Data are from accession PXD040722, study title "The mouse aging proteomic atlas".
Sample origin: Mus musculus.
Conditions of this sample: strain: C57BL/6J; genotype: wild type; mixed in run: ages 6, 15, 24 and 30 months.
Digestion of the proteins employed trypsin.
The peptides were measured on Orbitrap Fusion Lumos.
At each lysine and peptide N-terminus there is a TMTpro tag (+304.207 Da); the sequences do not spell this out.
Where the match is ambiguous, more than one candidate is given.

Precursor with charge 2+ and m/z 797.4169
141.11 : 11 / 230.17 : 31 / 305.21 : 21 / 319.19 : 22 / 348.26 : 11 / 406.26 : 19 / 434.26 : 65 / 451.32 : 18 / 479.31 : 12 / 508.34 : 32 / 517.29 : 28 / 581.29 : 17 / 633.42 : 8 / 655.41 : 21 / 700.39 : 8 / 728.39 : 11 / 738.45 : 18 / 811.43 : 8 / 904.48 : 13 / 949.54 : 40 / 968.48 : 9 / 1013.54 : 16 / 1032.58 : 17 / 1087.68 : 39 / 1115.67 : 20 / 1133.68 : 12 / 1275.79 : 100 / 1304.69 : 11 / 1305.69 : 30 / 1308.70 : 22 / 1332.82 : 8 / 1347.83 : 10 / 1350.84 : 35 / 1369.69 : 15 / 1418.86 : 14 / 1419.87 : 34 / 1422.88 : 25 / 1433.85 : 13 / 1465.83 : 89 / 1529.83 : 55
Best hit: EM[Oxidation]PNM[Oxidation]FGK [99%]
Molecular formula: C57[13C]14H114N12[15N]4O20S2
Precursor error: +0.3 ppm
Bonds covered: 5 of 7
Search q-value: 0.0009
Source protein: EH domain-containing protein 4 (Ehd4, Q9EQP2)
Protein positions: 320-327
Taxon: Mus musculus
Peak annotations: y1 = 451.32 | y2 = 508.34 | y3 = 655.41 | y6 = 1013.54 | b1 = 434.26 | b2 = 581.29 | y4-CH4SO = 738.45 | y6-CH4SO = 949.54 | b2-CH4SO = 517.29 | b4-CH4SO = 728.39 | a1 = 406.26 | tag ion = 305.21